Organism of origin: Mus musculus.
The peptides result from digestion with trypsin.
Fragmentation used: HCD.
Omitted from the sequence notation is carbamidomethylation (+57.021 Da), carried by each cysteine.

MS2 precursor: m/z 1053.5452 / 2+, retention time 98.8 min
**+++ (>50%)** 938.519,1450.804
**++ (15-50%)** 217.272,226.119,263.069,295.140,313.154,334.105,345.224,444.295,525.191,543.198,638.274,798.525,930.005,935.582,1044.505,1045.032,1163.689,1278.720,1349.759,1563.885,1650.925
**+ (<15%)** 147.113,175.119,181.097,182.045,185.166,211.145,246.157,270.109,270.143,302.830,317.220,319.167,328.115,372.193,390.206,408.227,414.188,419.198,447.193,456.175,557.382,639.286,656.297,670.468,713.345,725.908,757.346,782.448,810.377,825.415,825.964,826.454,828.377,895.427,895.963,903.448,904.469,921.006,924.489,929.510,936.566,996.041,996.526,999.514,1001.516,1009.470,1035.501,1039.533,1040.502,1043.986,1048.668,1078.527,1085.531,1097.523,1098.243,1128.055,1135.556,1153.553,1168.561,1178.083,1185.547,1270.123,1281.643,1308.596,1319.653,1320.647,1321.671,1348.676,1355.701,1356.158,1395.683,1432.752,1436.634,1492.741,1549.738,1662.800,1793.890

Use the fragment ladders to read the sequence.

Given a precursor m/z of 1053.5452 and a charge of 2+, the neutral mass equals 2105.076 Da.

The y series goes from the C-terminus, and its starting value is water plus a proton (19.018):
y1 175.119: +156.101 = R
y2 246.157: +71.038 = A
y3 345.224: +99.067 = V
y4 444.295: +99.071 = V
y5 557.382: +113.087 = L/I
y6 670.468: +113.086 = L/I
y7 798.525: +128.057 = Q
y8 935.582: +137.057 = H
y9 1048.668: +113.086 = L/I
y10 1163.689: +115.021 = D
y11 1278.720: +115.031 = D
y12 1349.759: +71.039 = A
y13 1450.804: +101.045 = T
y14 1563.885: +113.081 = L/I
y15 1650.925: +87.040 = S
Taking the last y ion from MH+ leaves 455.16 = an unread stretch

We read the b series from the N-terminus, starting from a proton (1.007):
b 328.115: +327.108 = an unread stretch
b 456.175: +128.060 = Q
b 656.297: +200.122 = possibly L/I + S, or T + V (order not shown)
b 757.346: +101.049 = T
b 828.377: +71.031 = A
b 1436.634: +608.257 = an unread stretch
b 1662.800: +226.166 = tentatively L/I + L/I

Together the steps give (327.108 Da)QSLTADDLHQLLVVAR, with each open stretch written as its mass. Leu and Ile weigh the same, so both are written L.

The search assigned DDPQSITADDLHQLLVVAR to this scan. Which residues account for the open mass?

327.108: DDP, 327.107 by calculation
Total: 2105.075 Da calculated, 2105.076 Da from the precursor.

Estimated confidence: 0.99
Identified fragments: 175.119: y_1 | 226.119: internal PQ | 246.157: y_2 | 295.140: internal PQS-H2O | 313.154: internal PQS | 328.115: b_3 | 345.224: y_3 | 444.295: y_4 | 456.175: b_4 | 525.191: b_5-H2O | 557.382: y_5 | 638.274: b_6-H2O | 656.297: b_6 | 670.468: y_6 | 725.908: y_13 2+ | 757.346: b_7 | 782.448: y_14 2+ | 798.525: y_7 | 810.377: b_8-H2O | 825.964: y_15 2+ | 828.377: b_8 | 929.510: y_17-H2O 2+ | 930.005: y_17-NH3 2+ | 935.582: y_8 | 938.519: y_17 2+ | 996.041: y_18 2+ | 1045.032: p-NH3 2+ | 1048.668: y_9 | 1163.689: y_10 | 1278.720: y_11 | 1349.759: y_12 | 1436.634: b_13 | 1450.804: y_13 | 1549.738: b_14 | 1563.885: y_14 | 1650.925: y_15 | 1662.800: b_15